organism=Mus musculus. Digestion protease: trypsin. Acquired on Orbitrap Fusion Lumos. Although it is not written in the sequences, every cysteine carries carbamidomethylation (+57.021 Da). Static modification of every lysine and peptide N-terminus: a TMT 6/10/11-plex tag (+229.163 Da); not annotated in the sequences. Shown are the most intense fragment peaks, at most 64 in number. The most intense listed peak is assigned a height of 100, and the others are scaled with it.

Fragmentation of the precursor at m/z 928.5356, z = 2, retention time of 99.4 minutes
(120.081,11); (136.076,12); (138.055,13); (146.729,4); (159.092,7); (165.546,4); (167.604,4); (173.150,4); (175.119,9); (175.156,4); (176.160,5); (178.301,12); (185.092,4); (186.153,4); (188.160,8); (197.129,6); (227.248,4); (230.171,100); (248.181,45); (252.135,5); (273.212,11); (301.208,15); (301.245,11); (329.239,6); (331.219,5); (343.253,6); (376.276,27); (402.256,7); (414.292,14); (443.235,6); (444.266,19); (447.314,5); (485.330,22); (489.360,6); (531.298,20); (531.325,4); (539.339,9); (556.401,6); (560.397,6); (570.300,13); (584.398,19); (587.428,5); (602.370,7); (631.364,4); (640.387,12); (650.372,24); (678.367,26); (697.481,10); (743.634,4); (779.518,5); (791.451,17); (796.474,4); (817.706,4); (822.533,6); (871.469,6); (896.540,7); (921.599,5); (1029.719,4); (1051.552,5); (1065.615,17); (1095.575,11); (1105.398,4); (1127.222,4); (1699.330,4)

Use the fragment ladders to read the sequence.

The 2+ precursor ion, m/z 928.5356, has neutral mass 1855.057 Da.

y ladder from the C-terminus, baseline water + proton = 19.018:
y1 376.276: +357.258 = K(+229.16)
y2 539.339: +163.063 = Y
y3 640.387: +101.048 = T
y(n) 796.474: +156.087 = possibly R, or G + V
y(n) 1065.615: +269.141 = a gap, left open
Going from the last y ion to the whole peptide (MH+): 790.45 = a gap, left open

The b series is read from the N-terminus and starts from a proton (1.007):
b1 329.239: +328.232 = V with the terminal +229.16
b2 444.266: +115.027 = D
b3 531.298: +87.032 = S
b4 678.367: +147.069 = F
b5 791.451: +113.084 = L/I

From these steps alone: VDSFL[gap 269.141][gap 156.087]TYK. L = Leu or Ile.

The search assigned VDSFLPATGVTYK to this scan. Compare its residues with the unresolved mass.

- PAT: calculated 269.138, observed 269.141
- GV: calculated 156.090, observed 156.087
Total: 1855.050 Da calculated, 1855.057 Da from the precursor.

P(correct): 0.99
Matched peaks: imm. F 120.081, imm. Y 136.076, cleaved tag 230.171, a1 301.245, b1 329.239, y1 376.276, b2 444.266, b3 531.298, y2 539.339, y3 640.387, a4 650.372, b4 678.367, b5 791.451, y5 796.474, y8 1065.615